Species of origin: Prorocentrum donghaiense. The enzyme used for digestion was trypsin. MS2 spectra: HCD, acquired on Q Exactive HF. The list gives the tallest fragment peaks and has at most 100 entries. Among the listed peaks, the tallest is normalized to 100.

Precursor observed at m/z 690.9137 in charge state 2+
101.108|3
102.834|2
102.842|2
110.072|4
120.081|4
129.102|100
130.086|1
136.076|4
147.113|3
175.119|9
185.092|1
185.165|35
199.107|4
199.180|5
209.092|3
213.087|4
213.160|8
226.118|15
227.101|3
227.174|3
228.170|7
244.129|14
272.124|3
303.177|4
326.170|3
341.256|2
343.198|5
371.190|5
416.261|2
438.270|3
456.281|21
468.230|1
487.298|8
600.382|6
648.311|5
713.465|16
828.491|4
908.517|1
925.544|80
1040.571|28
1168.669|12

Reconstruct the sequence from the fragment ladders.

Precursor m/z 690.9137 at 2+ works out to 1379.813 Da neutral mass.

Reading the y ions from the C-terminus, with water plus a proton (19.018) as the start:
y1 175.119: +156.101 = R
y 303.177: +128.058 = a gap, perhaps Q, or A + G
y 416.261: +113.084 = L/I
y 487.298: +71.037 = A
y 600.382: +113.084 = L/I
y 713.465: +113.083 = L/I
y 828.491: +115.026 = D
y 925.544: +97.053 = P
y 1040.571: +115.027 = D
y 1168.669: +128.098 = K
Delta (MH+ - last y): 212.15 = a gap, perhaps L/I + V

We read the b series from the N-terminus, starting from a proton (1.007):
b2 213.160: +212.153 = a gap, perhaps L/I + V
b3 341.256: +128.096 = K
b4 456.281: +115.025 = D

That gives [212.153]KDPDLLAL[128.058]R; these steps do not settle the rest. Read L as L or I.

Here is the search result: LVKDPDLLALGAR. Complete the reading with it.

212.153 = LV (calculated 212.152)
128.058 = GA (calculated 128.059)
The peptide's calculated mass is 1379.814 Da.

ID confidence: 99%
Fragment assignments:
- imm K, 101.108
- y1, 175.119
- int. DP-CO, 185.092
- a2, 185.165
- int. LL-CO, 199.180
- int. DP, 213.087
- b2, 213.160
- int. LL, 227.174
- int. VK, 228.170
- int. KD, 244.129
- y3, 303.177
- b6-NH3^2, 326.170
- b3, 341.256
- int. VKD, 343.198
- y4, 416.261
- b4-H2O, 438.270
- b4, 456.281
- y5, 487.298
- y6, 600.382
- y7, 713.465
- y8, 828.491
- y9-NH3, 908.517
- y9, 925.544
- y10, 1040.571
- y11, 1168.669